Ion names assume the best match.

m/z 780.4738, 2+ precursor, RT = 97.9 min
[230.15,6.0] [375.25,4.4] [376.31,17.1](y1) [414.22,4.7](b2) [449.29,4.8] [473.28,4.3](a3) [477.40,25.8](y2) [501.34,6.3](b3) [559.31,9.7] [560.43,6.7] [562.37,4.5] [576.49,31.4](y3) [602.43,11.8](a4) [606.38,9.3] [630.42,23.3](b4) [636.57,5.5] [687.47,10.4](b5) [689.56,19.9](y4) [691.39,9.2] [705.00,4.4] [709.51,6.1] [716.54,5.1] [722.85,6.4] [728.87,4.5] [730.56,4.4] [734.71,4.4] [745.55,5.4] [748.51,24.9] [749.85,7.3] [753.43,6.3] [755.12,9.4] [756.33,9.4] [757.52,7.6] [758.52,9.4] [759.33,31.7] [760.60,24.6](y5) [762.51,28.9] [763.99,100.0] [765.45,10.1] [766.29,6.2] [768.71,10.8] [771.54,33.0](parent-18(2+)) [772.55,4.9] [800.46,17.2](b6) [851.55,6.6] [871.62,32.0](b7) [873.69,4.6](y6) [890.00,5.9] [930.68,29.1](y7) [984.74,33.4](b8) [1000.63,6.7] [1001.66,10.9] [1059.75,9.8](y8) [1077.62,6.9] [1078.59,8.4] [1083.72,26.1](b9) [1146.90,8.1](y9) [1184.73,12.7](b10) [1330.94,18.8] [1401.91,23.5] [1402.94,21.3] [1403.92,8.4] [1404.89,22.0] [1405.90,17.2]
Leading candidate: [TMT6plex]-PSSEGLAIVTK[TMT6plex]
Chance of being right: 99%
Runners-up: none in contention
Mods: a TMT 6/10/11-plex tag on the N-terminus and a TMT 6/10/11-plex tag on K11
Formula: C64[13C]8H124N14[15N]2O21
Explained intensity: 42%
Cleavages seen: 9 of 10
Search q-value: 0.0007
Source protein: RNA-binding protein RO60 (RO60, P10155)
Position in protein: 190-200
Observed mass: 1558.933 Da

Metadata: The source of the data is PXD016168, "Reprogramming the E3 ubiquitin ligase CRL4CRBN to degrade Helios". Species sampled: Homo sapiens. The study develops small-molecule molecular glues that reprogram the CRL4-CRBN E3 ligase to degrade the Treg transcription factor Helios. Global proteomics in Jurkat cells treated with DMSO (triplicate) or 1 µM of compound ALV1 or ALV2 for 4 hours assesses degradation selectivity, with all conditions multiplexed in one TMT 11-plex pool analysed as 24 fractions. Proteins were digested with trypsin. Instrument: Orbitrap Fusion Lumos, CID. Low-resolution MS/MS; allow 0.5 m/z on fragment masses.